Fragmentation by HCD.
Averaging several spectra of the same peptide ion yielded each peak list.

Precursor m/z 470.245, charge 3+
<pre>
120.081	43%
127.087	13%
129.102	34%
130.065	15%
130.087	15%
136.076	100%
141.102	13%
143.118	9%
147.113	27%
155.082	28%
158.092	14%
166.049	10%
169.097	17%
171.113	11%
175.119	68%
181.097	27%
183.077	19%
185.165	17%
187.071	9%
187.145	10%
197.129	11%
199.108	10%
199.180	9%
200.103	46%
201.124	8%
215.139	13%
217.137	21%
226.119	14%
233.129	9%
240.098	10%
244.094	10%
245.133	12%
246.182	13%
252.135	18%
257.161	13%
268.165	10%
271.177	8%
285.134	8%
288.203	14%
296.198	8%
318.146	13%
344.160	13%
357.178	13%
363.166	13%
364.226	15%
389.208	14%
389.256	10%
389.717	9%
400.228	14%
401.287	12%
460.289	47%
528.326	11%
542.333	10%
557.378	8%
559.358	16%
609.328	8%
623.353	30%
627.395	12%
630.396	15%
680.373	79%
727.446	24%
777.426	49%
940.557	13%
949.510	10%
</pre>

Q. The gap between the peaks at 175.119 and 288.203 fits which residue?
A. Gap 113.084: leucine or isoleucine (L/I), residue mass 113.084.

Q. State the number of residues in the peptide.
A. It contains 13 residues.

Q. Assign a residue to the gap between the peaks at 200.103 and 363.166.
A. They sit 163.063 apart, and that matches tyrosine (Y) (residue mass 163.063).

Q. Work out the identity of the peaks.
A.
y1 +R 175.119
y2 +L 288.203
y4 +AT 460.289
y5 +Y 623.353
y6 +G 680.373
y7 +P 777.426
y9 +TA 949.510
b2 +AQ 200.103
b3 +Y 363.166
y1-NH3 158.092
y2-NH3 271.177
b2-NH3 183.077
PG-CO internal 127.087
AP-CO internal 141.102
PG internal 155.082
AP internal 169.097
PT-CO internal 171.113
PT-H2O internal 181.097
TL-CO internal 187.145
TL-H2O internal 197.129
PT internal 199.108
TL internal 215.139
APG internal 226.119
PGY internal 318.146
imm(Y) 136.076

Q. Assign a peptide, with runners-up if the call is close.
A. AQYPTAPGYATLR
Assignment confidence: 99%
Runners-up: none close

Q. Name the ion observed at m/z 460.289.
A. m/z 460.289 is assigned as y4, that is, the last 4 residues (ATLR), charge 1+.